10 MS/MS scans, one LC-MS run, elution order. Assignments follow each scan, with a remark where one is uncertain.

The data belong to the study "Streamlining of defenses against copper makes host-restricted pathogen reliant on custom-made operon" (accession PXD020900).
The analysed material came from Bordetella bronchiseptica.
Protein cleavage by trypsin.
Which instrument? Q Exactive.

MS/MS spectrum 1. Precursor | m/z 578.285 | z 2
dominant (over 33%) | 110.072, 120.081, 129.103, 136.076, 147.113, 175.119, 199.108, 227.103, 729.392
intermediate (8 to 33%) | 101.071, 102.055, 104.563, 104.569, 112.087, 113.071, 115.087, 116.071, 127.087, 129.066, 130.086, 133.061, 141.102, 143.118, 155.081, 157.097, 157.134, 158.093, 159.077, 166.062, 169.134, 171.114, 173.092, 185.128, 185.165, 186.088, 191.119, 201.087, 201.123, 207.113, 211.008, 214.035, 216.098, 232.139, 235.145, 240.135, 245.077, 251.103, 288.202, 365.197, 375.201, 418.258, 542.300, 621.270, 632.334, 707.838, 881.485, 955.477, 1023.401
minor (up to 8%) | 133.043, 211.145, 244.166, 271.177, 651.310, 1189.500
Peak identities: 175.119 -> y1+ +R, 375.201 -> y3+ +AE, 632.334 -> y6+ +GSL, 729.392 -> y7+ +P, 365.197 -> y7++, 955.477 -> y9+ +PE, 201.087 -> b2+ +EA, 158.093 -> y1-NH3+, 102.055 -> a1+, 173.092 -> a2+, 112.087 -> Imm-R-NH3
Putative peptide: EAPEPGSLAER, favoured, 75%
Observed mass: 1154.555 Da

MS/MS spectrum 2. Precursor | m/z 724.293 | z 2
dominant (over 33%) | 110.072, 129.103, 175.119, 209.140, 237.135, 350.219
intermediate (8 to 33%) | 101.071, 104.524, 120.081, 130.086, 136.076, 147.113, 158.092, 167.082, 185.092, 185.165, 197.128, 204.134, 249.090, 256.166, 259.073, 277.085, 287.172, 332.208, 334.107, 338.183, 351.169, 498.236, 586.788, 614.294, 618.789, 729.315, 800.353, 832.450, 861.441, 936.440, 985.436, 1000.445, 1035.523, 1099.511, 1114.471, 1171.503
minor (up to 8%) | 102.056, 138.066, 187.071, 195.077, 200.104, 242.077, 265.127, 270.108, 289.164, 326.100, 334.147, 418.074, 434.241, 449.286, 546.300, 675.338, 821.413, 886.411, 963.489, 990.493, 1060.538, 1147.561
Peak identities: 175.119 -> y1+ +R, 338.183 -> y2+ +Y, 614.294 -> y4+ +FE, 729.315 -> y5+ +D, 800.353 -> y6+ +A, 985.436 -> y8+ +GQ, 1114.471 -> y9+ +E, 1171.503 -> y10+ +G, 277.085 -> b2+ +M[+15.9949]E, 334.107 -> b3+ +G, 158.092 -> y1-NH3+, 259.073 -> b2-H2O+, 270.108 -> b3-CH4SO+, 249.090 -> a2+, 101.071 -> Imm-Q, 102.056 -> Imm-E, 120.081 -> Imm-F, 136.076 -> Imm-Y
Putative peptide: M[+15.9949]EGEGQADFEYR, secure, 99%
Elemental formula: C60H86N16O24S; Share of listed intensity explained: 31%; Backbone bonds with an ion: 8 of 11; Observed mass: 1446.571 Da
Probably mixed in: IVHVDATSQFM[+15.9949]GK (2+), giving 147.113 -> y1+, 204.134 -> y2+, 350.219 -> b3+, 351.169 -> y3+, 449.286 -> b4+, 498.236 -> y4+, 1000.445 -> y9+, 1099.511 -> y10+

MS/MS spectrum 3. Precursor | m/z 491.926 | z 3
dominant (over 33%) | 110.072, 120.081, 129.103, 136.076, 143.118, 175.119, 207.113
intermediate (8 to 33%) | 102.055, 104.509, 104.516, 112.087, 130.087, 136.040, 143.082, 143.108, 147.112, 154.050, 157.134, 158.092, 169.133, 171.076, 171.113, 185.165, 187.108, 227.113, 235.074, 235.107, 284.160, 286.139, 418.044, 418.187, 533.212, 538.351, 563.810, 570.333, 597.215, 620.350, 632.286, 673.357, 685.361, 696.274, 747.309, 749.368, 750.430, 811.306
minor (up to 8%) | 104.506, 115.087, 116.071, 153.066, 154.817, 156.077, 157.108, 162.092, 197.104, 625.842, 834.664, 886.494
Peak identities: 175.119 -> y1+ +R, 538.351 -> y4+ +LLH, 750.430 -> y6+ +PD, 563.810 -> y9++ +YGR, 620.350 -> y10++ +L, 235.074 -> b2+ +SM[+15.9949], 157.108 -> y1-H2O+, 158.092 -> y1-NH3+, 685.361 -> y11-NH3++, 171.076 -> b2-CH4SO+, 284.160 -> b3-CH4SO+, 110.072 -> Imm-H, 112.087 -> Imm-R-NH3, 136.076 -> Imm-Y
Putative peptide: SM[+15.9949]LYGRPDLLHR, probable, 90%
Elemental formula: C64H104N20O18S; Share of listed intensity explained: 30%; Backbone bonds with an ion: 5 of 11; Observed mass: 1472.756 Da

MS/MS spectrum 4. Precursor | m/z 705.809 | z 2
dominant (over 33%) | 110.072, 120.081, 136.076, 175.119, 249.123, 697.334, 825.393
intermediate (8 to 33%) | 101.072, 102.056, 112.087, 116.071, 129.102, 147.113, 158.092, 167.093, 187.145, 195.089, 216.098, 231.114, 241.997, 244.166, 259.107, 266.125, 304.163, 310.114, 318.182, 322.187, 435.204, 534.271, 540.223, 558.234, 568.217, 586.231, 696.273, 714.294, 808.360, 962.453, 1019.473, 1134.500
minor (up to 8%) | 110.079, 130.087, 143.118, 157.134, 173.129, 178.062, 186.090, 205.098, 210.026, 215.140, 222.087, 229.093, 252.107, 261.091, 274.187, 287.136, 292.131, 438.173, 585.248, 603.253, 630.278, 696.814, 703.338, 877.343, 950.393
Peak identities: 175.119 -> y1+ +R, 304.163 -> y2+ +E, 435.204 -> y3+ +M, 534.271 -> y4+ +V, 697.334 -> y5+ +Y, 825.393 -> y6+ +Q, 962.453 -> y7+ +H, 1019.473 -> y8+ +G, 1134.500 -> y9+ +D, 586.231 -> b5+, 877.343 -> b7+ +QY, 158.092 -> y1-NH3+, 287.136 -> y2-NH3+, 808.360 -> y6-NH3+, 259.107 -> b2-H2O+, 568.217 -> b5-H2O+, 696.273 -> b6-H2O+, 102.056 -> a1+, 249.123 -> a2+, 558.234 -> a5+, 167.093 -> internal GH-CO, 195.089 -> internal GH, 261.091 -> internal ME, 266.125 -> internal HQ, 292.131 -> internal QY, 310.114 -> internal DGH, 438.173 -> internal DGHQ, 101.072 -> Imm-Q, 110.072 -> Imm-H, 112.087 -> Imm-R-NH3, 120.081 -> Imm-F, 136.076 -> Imm-Y
Putative peptide: EFDGHQYVMER, secure, 99%
Elemental formula: C61H87N17O20S; Share of listed intensity explained: 70%; Backbone bonds with an ion: 9 of 10; Observed mass: 1409.603 Da

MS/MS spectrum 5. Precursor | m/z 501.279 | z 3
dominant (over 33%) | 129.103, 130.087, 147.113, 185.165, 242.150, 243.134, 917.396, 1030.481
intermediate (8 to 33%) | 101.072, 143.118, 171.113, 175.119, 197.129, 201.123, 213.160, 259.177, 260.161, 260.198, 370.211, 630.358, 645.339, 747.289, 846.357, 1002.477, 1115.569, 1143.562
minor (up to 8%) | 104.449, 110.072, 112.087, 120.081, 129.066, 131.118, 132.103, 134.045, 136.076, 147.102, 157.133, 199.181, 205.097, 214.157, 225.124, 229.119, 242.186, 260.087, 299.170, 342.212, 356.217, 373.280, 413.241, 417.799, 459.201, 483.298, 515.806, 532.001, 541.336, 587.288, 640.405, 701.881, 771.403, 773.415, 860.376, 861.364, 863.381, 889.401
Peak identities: 147.113 -> y1+ +K, 260.198 -> y2+ +I, 373.280 -> y3+ +L, 645.339 -> y12++, 701.881 -> y13++ +I, 213.160 -> b2+ +VI, 129.103 -> y1-H2O+, 130.087 -> y1-NH3+, 640.405 -> y6-H2O+, 185.165 -> a2+, 242.186 -> a3+, 260.087 -> internal GSD, 112.087 -> Imm-R-NH3
Putative peptide: VIGSDDRTDVALIK, probable, 90%
Elemental formula: C64H112N18O23; Share of listed intensity explained: 36%; Backbone bonds with an ion: 5 of 13; Observed mass: 1500.815 Da

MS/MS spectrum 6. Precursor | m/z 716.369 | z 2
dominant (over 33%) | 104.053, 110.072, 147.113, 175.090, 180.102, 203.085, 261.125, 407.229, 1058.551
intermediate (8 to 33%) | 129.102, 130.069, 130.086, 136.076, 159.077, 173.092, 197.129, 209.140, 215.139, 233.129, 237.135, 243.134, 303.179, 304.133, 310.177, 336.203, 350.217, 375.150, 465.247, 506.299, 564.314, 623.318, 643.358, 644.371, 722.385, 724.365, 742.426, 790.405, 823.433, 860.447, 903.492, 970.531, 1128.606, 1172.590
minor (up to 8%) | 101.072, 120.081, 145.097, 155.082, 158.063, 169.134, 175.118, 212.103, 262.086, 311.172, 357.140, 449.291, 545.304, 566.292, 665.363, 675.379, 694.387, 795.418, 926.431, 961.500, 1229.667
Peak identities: 147.113 -> y1+ +K, 310.177 -> y2+ +Y, 407.229 -> y3+ +P, 506.299 -> y4+ +V, 643.358 -> y5+ +H, 742.426 -> y6+ +V, 970.531 -> y8+ +DI, 1128.606 -> y10+ +GT, 203.085 -> b2+ +MA, 304.133 -> b3+ +T, 129.102 -> y1-H2O+, 130.086 -> y1-NH3+, 175.090 -> a2+, 145.097 -> internal AT-CO, 155.082 -> internal AT-H2O, 159.077 -> internal TG, 169.134 -> internal VP-CO, 173.092 -> internal AT, 197.129 -> internal VP, 209.140 -> internal VH-CO, 237.135 -> internal VH, 336.203 -> internal VHV, 350.217 -> internal IVH, 375.150 -> internal TGTD, 449.291 -> internal IVHV, 465.247 -> internal DIVH, 104.053 -> Imm-M, 110.072 -> Imm-H, 136.076 -> Imm-Y
Putative peptide: MATGTDIVHVPYK, secure, 99%
Elemental formula: C64H102N16O19S; Share of listed intensity explained: 57%; Backbone bonds with an ion: 9 of 12; Observed mass: 1430.723 Da
Probably mixed in: IM[+15.9949]NPTTDVLEQR (2+), giving 175.118 -> y1+, 261.125 -> b2+, 303.179 -> y2+, 545.304 -> y4+, 644.371 -> y5+, 860.447 -> y7+, 961.500 -> y8+, 1058.551 -> y9+, 1172.590 -> y10+

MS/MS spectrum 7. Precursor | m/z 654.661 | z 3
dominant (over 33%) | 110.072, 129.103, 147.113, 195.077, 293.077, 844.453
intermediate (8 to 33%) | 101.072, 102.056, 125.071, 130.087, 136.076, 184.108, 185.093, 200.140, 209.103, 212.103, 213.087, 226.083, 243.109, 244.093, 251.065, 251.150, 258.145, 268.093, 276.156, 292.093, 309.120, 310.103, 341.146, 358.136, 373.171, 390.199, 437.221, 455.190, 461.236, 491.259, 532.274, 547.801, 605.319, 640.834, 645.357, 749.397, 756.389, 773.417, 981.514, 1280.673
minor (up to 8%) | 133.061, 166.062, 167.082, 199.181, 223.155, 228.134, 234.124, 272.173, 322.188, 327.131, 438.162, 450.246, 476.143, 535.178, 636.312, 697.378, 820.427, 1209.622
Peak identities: 147.113 -> y1+ +K, 276.156 -> y2+ +E, 390.199 -> y3+ +N, 461.236 -> y4+ +A, 532.274 -> y5+ +A, 645.357 -> y6+ +I, 773.417 -> y7+ +Q, 844.453 -> y8+ +A, 981.514 -> y9+ +H, 491.259 -> y9++, 547.801 -> y10++ +L, 1209.622 -> y11+ +D, 605.319 -> y11++, 1280.673 -> y12+ +A, 640.834 -> y12++, 697.378 -> y13++ +I, 212.103 -> b2+ +NP, 327.131 -> b3+ +D, 455.190 -> b4+ +Q, 129.103 -> y1-H2O+, 130.087 -> y1-NH3+, 258.145 -> y2-H2O+, 373.171 -> y3-NH3+, 756.389 -> y7-NH3+, 195.077 -> b2-NH3+, 309.120 -> b3-H2O+, 310.103 -> b3-NH3+, 438.162 -> b4-NH3+, 184.108 -> a2+, 185.093 -> internal PD-CO, 200.140 -> internal NI-CO, 209.103 -> internal HA, 213.087 -> internal PD, 223.155 -> internal LH-CO, 228.134 -> internal NI, 243.109 -> internal QN, 244.093 -> internal DQ, 251.150 -> internal LH, 322.188 -> internal LHA, 341.146 -> internal PDQ, 358.136 -> internal DQN, 450.246 -> internal LHAQ, 101.072 -> Imm-Q, 102.056 -> Imm-E, 110.072 -> Imm-H
Putative peptide: NPDQNIADLHAQIAANEK, secure, 99%
Elemental formula: C82H132N26O30; Share of listed intensity explained: 80%; Backbone bonds with an ion: 16 of 17; Observed mass: 1960.961 Da

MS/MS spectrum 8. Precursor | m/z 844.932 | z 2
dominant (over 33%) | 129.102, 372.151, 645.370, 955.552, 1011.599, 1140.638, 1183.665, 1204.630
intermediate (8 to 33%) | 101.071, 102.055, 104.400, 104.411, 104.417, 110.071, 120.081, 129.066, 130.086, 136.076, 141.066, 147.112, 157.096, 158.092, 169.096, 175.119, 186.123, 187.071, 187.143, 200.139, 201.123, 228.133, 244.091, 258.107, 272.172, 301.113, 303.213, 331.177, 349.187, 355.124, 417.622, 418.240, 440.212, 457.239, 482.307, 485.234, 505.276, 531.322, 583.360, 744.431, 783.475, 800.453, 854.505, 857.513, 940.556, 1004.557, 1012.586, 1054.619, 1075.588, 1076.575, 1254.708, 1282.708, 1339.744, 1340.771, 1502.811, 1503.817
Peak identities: 147.112 -> y1+ +K, 303.213 -> y2+ +R, 418.240 -> y3+ +D, 531.322 -> y4+ +I, 645.370 -> y5+ +N, 744.431 -> y6+ +V, 857.513 -> y7+ +I, 1004.557 -> y8+ +M[+15.9949], 1075.588 -> y9+ +A, 1204.630 -> y10+ +E, 129.066 -> b2+ +AG, 258.107 -> b3+ +E, 372.151 -> b4+ +N, 485.234 -> b5+ +I, 129.102 -> y1-H2O+, 130.086 -> y1-NH3+, 940.556 -> y8-CH4SO+, 1140.638 -> y10-CH4SO+, 355.124 -> b4-NH3+, 101.071 -> a2+, 457.239 -> a5+, 301.113 -> internal GEN, 102.055 -> Imm-E
Putative peptide: AGENIEAM[+15.9949]IVNIDRK, secure, 99%
Elemental formula: C70H121N21O25S; Share of listed intensity explained: 46%; Backbone bonds with an ion: 13 of 14; Observed mass: 1687.849 Da
Probably mixed in: GKYGVEVTATVTPLPR (2+), giving 175.119 -> y1+, 186.123 -> b2+, 272.172 -> y2+, 349.187 -> b3+, 482.307 -> y4+, 505.276 -> b5+, 783.475 -> y7+, 854.505 -> y8+, 955.552 -> y9+, 1054.619 -> y10+, 1183.665 -> y11+, 1339.744 -> y13+, 1502.811 -> y14+

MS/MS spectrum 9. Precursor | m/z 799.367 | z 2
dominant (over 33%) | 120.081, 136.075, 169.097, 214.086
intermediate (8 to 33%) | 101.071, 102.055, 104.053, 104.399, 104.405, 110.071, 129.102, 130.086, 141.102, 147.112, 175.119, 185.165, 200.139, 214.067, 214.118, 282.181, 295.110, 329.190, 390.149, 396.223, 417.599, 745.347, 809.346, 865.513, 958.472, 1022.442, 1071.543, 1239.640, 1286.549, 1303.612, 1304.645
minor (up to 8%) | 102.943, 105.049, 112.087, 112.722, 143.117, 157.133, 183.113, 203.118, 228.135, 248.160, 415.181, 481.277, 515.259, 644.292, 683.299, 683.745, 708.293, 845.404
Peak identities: 175.119 -> y1+ +R, 708.293 -> y6+, 809.346 -> y7+ +T, 1022.442 -> y9+ +NV, 1303.612 -> y12+ +PAL, 295.110 -> b2+ +FM[+15.9949], 329.190 -> y3-CH4SO+, 745.347 -> y7-CH4SO+, 1071.543 -> y10-CH4SO+, 102.055 -> Imm-E, 104.053 -> Imm-M, 112.087 -> Imm-R-NH3, 120.081 -> Imm-F
Putative peptide: FM[+15.9949]PALNVTEADM[+15.9949]AR, probable, 90%
Elemental formula: C67H108N18O23S2; Share of listed intensity explained: 25%; Backbone bonds with an ion: 5 of 13; Observed mass: 1596.719 Da

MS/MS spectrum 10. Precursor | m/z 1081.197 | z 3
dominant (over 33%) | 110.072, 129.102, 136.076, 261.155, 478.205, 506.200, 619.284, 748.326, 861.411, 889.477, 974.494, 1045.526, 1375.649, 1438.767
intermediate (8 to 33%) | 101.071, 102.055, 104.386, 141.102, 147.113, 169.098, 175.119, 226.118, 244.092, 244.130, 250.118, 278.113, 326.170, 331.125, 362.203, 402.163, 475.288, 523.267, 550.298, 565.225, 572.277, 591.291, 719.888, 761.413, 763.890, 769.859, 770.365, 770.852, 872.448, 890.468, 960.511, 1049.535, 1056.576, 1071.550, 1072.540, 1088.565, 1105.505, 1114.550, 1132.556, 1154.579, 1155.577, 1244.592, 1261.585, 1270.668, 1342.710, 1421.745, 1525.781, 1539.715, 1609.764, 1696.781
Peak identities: none made
Putative peptide: none found
Observed mass: 3240.569 Da